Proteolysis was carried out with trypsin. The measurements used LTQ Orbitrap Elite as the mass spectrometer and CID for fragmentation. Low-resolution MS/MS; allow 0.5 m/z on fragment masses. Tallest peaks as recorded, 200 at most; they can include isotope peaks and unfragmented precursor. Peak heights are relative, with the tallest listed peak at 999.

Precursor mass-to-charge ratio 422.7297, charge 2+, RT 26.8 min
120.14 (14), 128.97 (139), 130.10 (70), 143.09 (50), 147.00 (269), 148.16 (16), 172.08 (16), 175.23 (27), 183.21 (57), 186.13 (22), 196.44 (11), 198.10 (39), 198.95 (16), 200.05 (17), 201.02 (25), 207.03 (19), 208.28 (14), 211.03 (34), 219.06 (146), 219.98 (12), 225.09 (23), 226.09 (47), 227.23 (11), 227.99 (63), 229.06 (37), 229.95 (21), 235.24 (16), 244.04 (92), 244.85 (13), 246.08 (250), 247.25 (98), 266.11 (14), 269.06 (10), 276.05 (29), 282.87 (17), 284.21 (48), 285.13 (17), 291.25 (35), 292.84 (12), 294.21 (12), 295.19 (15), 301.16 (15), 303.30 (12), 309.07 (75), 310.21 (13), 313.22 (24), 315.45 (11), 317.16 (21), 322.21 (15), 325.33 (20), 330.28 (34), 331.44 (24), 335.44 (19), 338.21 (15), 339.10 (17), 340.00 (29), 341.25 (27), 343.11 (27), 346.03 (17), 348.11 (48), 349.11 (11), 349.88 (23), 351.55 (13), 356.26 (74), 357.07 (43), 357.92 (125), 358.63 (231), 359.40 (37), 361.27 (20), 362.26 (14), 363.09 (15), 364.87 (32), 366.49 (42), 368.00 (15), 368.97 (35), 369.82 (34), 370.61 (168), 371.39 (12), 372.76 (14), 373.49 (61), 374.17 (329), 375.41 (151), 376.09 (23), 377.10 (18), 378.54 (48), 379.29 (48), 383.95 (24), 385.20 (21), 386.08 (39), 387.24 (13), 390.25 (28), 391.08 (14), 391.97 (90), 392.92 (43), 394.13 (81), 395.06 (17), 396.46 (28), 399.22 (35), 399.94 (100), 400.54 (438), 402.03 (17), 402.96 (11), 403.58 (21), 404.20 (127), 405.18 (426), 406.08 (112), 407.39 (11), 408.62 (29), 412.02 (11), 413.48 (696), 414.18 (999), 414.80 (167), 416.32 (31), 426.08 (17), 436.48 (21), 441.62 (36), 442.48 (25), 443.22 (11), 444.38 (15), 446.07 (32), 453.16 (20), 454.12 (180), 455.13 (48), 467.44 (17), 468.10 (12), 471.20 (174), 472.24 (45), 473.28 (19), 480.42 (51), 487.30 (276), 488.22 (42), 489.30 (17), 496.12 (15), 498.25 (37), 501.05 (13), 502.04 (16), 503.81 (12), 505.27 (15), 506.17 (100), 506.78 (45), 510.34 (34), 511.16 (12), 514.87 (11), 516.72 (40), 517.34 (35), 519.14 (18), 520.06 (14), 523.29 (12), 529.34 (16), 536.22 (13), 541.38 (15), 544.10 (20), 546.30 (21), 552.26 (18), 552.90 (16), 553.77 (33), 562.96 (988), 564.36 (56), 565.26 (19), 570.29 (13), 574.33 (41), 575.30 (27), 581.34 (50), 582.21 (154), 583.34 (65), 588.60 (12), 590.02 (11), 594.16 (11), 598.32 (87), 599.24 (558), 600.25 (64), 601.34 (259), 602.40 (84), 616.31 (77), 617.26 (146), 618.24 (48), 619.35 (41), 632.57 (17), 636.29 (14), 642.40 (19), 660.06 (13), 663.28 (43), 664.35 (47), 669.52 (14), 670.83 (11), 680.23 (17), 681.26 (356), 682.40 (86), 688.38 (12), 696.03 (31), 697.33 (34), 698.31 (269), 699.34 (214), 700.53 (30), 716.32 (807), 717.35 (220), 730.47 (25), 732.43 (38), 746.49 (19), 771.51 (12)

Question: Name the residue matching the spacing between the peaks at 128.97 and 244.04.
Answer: The observed gap, 115.07, agrees with the residue mass of aspartate (D), 115.03.

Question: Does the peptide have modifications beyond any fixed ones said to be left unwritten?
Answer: None.

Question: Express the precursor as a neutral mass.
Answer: 843.445 Da, where the mass equals 2 times (m/z − 1.00728).

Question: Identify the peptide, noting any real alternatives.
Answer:
1. GADNLQVK: 0.99

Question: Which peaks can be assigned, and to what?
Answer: b2 (128.97), y1 (147.00), b3-H2O (226.09), b3 (244.04), y2 (246.08), y6^2 (358.63), y3 (374.17), y7^2 (394.13), precursor-H2O^2 (414.18), b5-NH3 (454.12), b5-NH3+i (455.13), b5 (471.20), b5+i (472.24), y4 (487.30), y4+i (488.22), b6-NH3 (582.21), b6 (599.24), b6+i (600.25), y5 (601.34), y5+i (602.40), b7-NH3 (681.26), b7-NH3+i (682.40), b7 (698.31), y6 (716.32), y6+i (717.35)

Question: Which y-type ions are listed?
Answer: y1, y2, y3, y4, y5, y6 and y7.

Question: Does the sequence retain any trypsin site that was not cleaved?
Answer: No missed cleavages.